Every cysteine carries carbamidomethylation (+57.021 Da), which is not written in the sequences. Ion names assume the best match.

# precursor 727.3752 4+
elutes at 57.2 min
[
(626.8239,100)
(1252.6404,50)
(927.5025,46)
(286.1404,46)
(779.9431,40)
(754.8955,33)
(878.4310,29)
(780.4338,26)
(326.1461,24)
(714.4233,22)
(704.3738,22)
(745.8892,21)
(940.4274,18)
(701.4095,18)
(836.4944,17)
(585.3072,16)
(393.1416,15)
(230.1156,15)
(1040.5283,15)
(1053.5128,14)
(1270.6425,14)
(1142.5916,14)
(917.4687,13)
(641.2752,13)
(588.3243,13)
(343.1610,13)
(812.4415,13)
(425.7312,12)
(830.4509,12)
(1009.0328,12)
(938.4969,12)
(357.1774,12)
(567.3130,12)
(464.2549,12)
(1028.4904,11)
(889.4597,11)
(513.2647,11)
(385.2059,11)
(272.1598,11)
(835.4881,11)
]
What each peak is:
- y4, 588.3243
- y5 +L, 701.4095
- y6 +E, 830.4509
- y7 +P, 927.5025
- y7++, 464.2549
- y10 +PNN, 1252.6404
- y10++, 626.8239
- b3 +GID, 286.1404
- b4 +V, 385.2059
- b5 +Q, 513.2647
- y6-H2O, 812.4415
- int(PNN), 326.1461
- int(DVQ), 343.1610
- int(NYD), 393.1416
Suggested sequence: GIDVQTVSHVINYDIPNNPELYIHR
Certainty: very likely, 90%
Modifications: none
Monoisotopic mass: 2905.4723 Da
Precursor mass error: -0.2 ppm
Bond coverage: 8 of 24
Measured neutral mass: 2905.472 Da
Order not fixed by the main ion series: G1-D3, T6-I15, P16-N18, Y22-R25

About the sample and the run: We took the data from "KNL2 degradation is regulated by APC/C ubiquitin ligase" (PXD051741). The sample derives from Arabidopsis thaliana. Experimental condition: extract: IgG bead affinity purification, in-gel tryptic digest. Digestion enzyme: trypsin. Acquired on maXis.